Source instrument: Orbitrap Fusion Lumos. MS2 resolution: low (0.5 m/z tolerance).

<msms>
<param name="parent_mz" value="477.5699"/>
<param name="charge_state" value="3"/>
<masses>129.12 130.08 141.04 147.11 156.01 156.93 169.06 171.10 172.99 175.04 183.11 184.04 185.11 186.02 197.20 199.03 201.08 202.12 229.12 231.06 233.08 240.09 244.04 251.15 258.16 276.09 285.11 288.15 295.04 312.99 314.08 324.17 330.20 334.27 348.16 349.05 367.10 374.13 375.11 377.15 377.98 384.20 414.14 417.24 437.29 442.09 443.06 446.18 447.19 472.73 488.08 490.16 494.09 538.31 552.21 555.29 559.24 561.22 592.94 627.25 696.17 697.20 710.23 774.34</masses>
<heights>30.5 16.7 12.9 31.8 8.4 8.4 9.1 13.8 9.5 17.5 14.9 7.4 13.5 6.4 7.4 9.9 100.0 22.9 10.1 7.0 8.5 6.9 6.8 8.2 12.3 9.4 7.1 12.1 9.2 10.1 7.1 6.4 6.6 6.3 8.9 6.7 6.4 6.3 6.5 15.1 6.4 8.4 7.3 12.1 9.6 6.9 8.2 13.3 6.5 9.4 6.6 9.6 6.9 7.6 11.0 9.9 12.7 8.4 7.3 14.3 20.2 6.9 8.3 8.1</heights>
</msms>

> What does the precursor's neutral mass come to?
1429.688 Da = 3 × (m/z − 1.00728).

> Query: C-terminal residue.
Lysine (K)

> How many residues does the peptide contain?
A total of 12 residues.

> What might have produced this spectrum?
DLQSNVM[Oxidation]HLTEK
Est. probability: 99%

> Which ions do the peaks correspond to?
147.11 (y(1)+) | 276.09 (y(2)+) | 377.15 (y(3)+) | 490.16 (y(4)+) | 627.25 (y(5)+) | 774.34 (y(6)+) | 437.29 (y(7)++) | 229.12 (b(2)+) | 129.12 (y(1)-H2O+) | 258.16 (y(2)-H2O+) | 201.08 (a(2)+)